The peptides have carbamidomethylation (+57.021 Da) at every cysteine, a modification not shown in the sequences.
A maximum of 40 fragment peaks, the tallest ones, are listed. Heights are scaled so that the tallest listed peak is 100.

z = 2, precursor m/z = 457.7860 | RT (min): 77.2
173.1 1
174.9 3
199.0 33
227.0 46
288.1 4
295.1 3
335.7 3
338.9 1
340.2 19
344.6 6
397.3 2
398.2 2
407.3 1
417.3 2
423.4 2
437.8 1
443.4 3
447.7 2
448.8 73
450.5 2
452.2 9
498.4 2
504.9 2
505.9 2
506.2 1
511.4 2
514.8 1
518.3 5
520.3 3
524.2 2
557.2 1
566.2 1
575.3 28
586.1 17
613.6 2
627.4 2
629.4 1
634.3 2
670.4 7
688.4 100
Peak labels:
a2 199.0
b2 227.0
y2 288.1
y6-18^2 335.7
b3 340.2
y6^2 344.6
p-18^2 448.8
y4 518.3
y5 575.3
y6-18 670.4
y6 688.4
Peptide call: LILGTEIR - 0.99
Modifications: none | Formula: C41H75N11O12 | Theoretical neutral mass: 913.5597 Da | Precursor error: -2.4 ppm | Explained intensity: 81% | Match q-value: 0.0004 | Organism: Desulfococcus multivorans | Order not shown by the fragments: T5-E6, I7-R8

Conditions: Sample: Desulfococcus multivorans DSM 2059. Recorded for this sample: strain: 1be1 (DSM 2059); material: cells; extract: whole-cell lysate, tryptic digest (soluble proteins, shotgun). Enzyme: trypsin. Instrument | Bruker Daltonics amaZon series. Low-resolution MS/MS; allow 0.5 m/z on fragment masses.